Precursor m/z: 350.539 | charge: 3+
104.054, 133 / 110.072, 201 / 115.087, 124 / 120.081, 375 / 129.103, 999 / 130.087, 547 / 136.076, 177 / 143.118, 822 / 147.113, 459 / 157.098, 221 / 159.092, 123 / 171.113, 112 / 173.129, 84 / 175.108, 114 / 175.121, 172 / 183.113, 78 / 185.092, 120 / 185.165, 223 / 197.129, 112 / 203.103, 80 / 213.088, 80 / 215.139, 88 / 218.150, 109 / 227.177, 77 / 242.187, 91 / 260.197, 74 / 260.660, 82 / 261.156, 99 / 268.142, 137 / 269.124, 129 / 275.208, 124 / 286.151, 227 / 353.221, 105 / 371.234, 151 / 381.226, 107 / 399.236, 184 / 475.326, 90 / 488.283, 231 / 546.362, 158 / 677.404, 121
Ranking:
  GLTTMASLKK [almost certain]
Modified residues: none
Calculated mass: 1048.5951 Da
Backbone bonds with an ion: 6 of 9
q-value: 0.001
Taxon: Neurospora crassa
Order not shown by the fragments: G1-L2, S7-L8
Ion assignments:
104.054, 133 imm. M / 110.072, 201 ? / 115.087, 124 ? / 120.081, 375 ? / 129.103, 999 y1-H2O / 130.087, 547 y1-NH3 / 136.076, 177 ? / 143.118, 822 a2 / 147.113, 459 y1 / 157.098, 221 ? / 159.092, 123 ? / 171.113, 112 b2 / 173.129, 84 ? / 175.108, 114 ? / 175.121, 172 ? / 183.113, 78 ? / 185.092, 120 ? / 185.165, 223 ? / 197.129, 112 ? / 203.103, 80 ? / 213.088, 80 ? / 215.139, 88 ? / 218.150, 109 ? / 227.177, 77 ? / 242.187, 91 ? / 260.197, 74 ? / 260.660, 82 ? / 261.156, 99 ? / 268.142, 137 ? / 269.124, 129 ? / 275.208, 124 y2 / 286.151, 227 ? / 353.221, 105 ? / 371.234, 151 ? / 381.226, 107 ? / 399.236, 184 ? / 475.326, 90 y4 / 488.283, 231 y9-NH3^2 / 546.362, 158 y5 / 677.404, 121 y6

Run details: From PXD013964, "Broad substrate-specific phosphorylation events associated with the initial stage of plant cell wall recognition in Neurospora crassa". The sample was prepared from Neurospora crassa. Enzyme: trypsin. Source instrument: Q Exactive.